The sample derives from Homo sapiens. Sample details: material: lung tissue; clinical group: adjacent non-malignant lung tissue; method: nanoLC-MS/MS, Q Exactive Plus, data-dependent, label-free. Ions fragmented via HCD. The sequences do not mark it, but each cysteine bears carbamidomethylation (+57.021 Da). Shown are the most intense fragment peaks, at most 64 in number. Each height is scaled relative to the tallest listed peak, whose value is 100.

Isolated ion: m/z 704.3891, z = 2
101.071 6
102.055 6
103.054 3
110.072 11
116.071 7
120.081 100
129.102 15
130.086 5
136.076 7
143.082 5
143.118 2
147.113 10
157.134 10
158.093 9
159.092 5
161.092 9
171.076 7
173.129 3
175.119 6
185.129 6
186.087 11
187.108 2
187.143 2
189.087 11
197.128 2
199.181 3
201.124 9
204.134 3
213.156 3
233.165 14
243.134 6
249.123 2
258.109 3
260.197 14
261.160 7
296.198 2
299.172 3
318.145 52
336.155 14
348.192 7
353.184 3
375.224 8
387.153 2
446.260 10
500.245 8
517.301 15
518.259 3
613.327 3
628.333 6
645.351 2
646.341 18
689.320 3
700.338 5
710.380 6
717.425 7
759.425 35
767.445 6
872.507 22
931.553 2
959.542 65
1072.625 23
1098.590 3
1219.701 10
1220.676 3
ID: STFLSLLEAADLK
Confidence: very strong, 99%
PTMs: none | Theoretical neutral mass: 1406.7657 Da | Mass error: -1.5 ppm | Explained intensity: 77% | Cleavages seen: 11 of 12 | Source protein: Periostin (POSTN, Q15063) | Protein's organism: Homo sapiens | Precursor neutral mass: 1406.764 Da | Order taken from the database: S1-T2
What each peak is:
101.071 6 unassigned
102.055 6 immonium E
103.054 3 unassigned
110.072 11 unassigned
116.071 7 unassigned
120.081 100 immonium F
129.102 15 y1-H2O
130.086 5 y1-NH3
136.076 7 unassigned
143.082 5 internal AA
143.118 2 unassigned
147.113 10 y1
157.134 10 unassigned
158.093 9 unassigned
159.092 5 unassigned
161.092 9 a2
171.076 7 b2-H2O
173.129 3 internal LS-CO
175.119 6 unassigned
185.129 6 unassigned
186.087 11 unassigned
187.108 2 unassigned
187.143 2 unassigned
189.087 11 b2
197.128 2 unassigned
199.181 3 unassigned
201.124 9 internal LS
204.134 3 unassigned
213.156 3 unassigned
233.165 14 internal FL-CO
243.134 6 internal LE
249.123 2 internal TF
258.109 3 internal AAD
260.197 14 y2
261.160 7 internal FL
296.198 2 unassigned
299.172 3 unassigned
318.145 52 b3-H2O
336.155 14 b3
348.192 7 internal FLS
353.184 3 unassigned
375.224 8 y3
387.153 2 internal EAAD
446.260 10 y4
500.245 8 unassigned
517.301 15 y5
518.259 3 b5-H2O
613.327 3 unassigned
628.333 6 y6-H2O
645.351 2 unassigned
646.341 18 y6
689.320 3 unassigned
700.338 5 unassigned
710.380 6 unassigned
717.425 7 unassigned
759.425 35 y7
767.445 6 unassigned
872.507 22 y8
931.553 2 unassigned
959.542 65 y9
1072.625 23 y10
1098.590 3 unassigned
1219.701 10 y11
1220.676 3 unassigned